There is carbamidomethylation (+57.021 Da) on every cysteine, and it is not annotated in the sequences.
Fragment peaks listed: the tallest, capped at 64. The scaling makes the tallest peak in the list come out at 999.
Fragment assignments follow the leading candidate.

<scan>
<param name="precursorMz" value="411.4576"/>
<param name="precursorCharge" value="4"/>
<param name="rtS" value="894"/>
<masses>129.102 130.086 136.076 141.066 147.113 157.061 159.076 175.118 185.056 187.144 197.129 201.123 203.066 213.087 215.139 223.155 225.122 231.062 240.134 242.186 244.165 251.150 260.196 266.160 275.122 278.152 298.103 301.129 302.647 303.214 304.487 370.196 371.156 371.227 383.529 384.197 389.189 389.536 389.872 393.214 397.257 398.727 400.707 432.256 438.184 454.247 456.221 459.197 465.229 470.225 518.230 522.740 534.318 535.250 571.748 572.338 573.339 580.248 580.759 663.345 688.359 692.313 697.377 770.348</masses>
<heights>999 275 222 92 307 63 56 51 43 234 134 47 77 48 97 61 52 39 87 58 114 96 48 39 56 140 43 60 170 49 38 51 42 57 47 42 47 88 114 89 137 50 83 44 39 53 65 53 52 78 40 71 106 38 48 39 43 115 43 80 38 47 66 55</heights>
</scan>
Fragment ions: y1+ 147.113, y2+ 278.152, y4+ 535.250, y5+ 663.345, y6++ 400.707, y7++ 465.229, y8++ 522.740, y9++ 580.248, b2+ 242.186, b3+ 371.227, b9+++ 370.196, y1-H2O+ 129.102, y1-NH3+ 130.086, y3-H2O+ 389.189, y4-NH3+ 518.230, y7-H2O++ 456.221, y9-NH3++ 571.748, y11-H2O++ 692.313
Interpretation: LKELDDEHKQEMK
Certainty: 99%
PTMs: none
Chemical formula: C69H115N19O25S
Monoisotopic mass: 1641.8032 Da
Explained intensity: 43%
Observed mass: 1641.801 Da

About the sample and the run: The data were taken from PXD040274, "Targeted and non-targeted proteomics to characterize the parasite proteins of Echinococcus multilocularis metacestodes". The sample under study is from Echinococcus multilocularis. Sample conditions: material: metacestode vesicle tissue; method: nanoLC C18, Q Exactive, data-dependent label-free. Protein digestion was performed with trypsin. Spectra were acquired by HCD fragmentation.